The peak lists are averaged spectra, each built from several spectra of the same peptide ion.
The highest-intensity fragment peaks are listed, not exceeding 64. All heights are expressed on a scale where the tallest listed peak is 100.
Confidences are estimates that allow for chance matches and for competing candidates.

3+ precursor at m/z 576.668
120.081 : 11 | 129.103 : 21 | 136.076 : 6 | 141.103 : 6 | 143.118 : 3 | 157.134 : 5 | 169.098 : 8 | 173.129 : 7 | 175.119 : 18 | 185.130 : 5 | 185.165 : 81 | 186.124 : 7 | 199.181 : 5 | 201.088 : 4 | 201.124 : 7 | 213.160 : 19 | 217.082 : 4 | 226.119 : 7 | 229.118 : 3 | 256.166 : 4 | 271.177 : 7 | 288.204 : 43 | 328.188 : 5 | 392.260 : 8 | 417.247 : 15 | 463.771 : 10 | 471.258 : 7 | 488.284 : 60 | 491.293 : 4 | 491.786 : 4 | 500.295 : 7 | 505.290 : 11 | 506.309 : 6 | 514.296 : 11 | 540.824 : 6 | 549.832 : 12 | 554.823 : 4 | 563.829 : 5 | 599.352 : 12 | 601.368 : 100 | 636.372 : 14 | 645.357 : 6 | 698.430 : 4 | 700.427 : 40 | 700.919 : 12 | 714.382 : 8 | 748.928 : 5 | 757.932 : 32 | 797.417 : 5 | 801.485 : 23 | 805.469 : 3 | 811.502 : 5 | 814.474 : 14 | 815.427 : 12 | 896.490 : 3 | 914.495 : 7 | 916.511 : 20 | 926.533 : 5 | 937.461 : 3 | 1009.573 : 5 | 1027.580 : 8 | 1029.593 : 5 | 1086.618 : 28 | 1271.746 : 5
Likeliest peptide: VIDKK(cm)GIDTVLAELR
Certainty: near certain, 99%
Formula: C76H134N20O25
Assignments:
601.368,y5
185.165,a2
488.284,y4
288.204,y2
1086.618,y10
801.485,y7
916.511,y8
213.160,b2
175.119,y1
417.247,y3
201.124,internal TV
173.129,internal TV-CO
471.258,y4-NH3
271.177,y2-NH3
157.134,internal LA-CO
185.130,internal LA
1029.593,y9
328.188,b3
217.082,internal DT
201.088,internal AE
229.118,internal ID

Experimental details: The analysed material came from Escherichia coli. MS2 fragmentation method: HCD.